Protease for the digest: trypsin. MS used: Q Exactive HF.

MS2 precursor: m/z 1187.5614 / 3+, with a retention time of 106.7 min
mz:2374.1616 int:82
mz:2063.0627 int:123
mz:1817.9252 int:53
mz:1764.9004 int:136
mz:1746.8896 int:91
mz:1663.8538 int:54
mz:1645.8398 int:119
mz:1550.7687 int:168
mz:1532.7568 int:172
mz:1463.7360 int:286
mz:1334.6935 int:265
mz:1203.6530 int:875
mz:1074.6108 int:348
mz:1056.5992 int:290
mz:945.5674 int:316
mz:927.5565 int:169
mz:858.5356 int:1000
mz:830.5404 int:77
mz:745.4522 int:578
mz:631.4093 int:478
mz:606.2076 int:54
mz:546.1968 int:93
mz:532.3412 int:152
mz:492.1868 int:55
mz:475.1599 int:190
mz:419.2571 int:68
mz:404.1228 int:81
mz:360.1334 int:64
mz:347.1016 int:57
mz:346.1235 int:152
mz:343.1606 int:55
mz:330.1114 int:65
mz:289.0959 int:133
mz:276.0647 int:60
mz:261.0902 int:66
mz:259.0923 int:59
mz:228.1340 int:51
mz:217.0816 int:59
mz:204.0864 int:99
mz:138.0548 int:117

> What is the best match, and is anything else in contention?
[TMTpro]-NLVNISEEMESLTANIDYINDSIADC[Carbamidomethyl]QAN
Confidence in the match: 98%
Other contenders: nothing close

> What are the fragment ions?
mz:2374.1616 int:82 none
mz:2063.0627 int:123 b16
mz:1817.9252 int:53 b14-H2O
mz:1764.9004 int:136 b13
mz:1746.8896 int:91 b13-H2O
mz:1663.8538 int:54 b12
mz:1645.8398 int:119 b12-H2O
mz:1550.7687 int:168 b11
mz:1532.7568 int:172 b11-H2O
mz:1463.7360 int:286 b10
mz:1334.6935 int:265 b9
mz:1203.6530 int:875 b8
mz:1074.6108 int:348 b7
mz:1056.5992 int:290 b7-H2O
mz:945.5674 int:316 b6
mz:927.5565 int:169 b6-H2O
mz:858.5356 int:1000 b5
mz:830.5404 int:77 a5
mz:745.4522 int:578 b4
mz:631.4093 int:478 b3
mz:606.2076 int:54 none
mz:546.1968 int:93 none
mz:532.3412 int:152 b2
mz:492.1868 int:55 y4
mz:475.1599 int:190 y4-NH3
mz:419.2571 int:68 b1
mz:404.1228 int:81 internal DC[Carbamidomethyl]Q
mz:360.1334 int:64 internal C[Carbamidomethyl]QA
mz:347.1016 int:57 internal ADC[Carbamidomethyl]
mz:346.1235 int:152 internal SEE
mz:343.1606 int:55 internal NID
mz:330.1114 int:65 none
mz:289.0959 int:133 internal C[Carbamidomethyl]Q
mz:276.0647 int:60 internal DC[Carbamidomethyl]
mz:261.0902 int:66 internal EM
mz:259.0923 int:59 internal EE
mz:228.1340 int:51 internal NI
mz:217.0816 int:59 internal SE
mz:204.0864 int:99 none
mz:138.0548 int:117 none

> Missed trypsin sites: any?
Zero.

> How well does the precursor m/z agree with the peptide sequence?
From the calculated m/z, 1187.5612, an error of +0.1 ppm follows.

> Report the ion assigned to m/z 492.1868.
Peak at m/z 492.1868, assigned y4: the last 4 residues (CQAN), charge 1+.

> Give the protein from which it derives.
Kinesin-like protein KIF21A (Kif21a, D3ZCG2), residues 983 to 1011 (not unique: other genes encoding it, 1).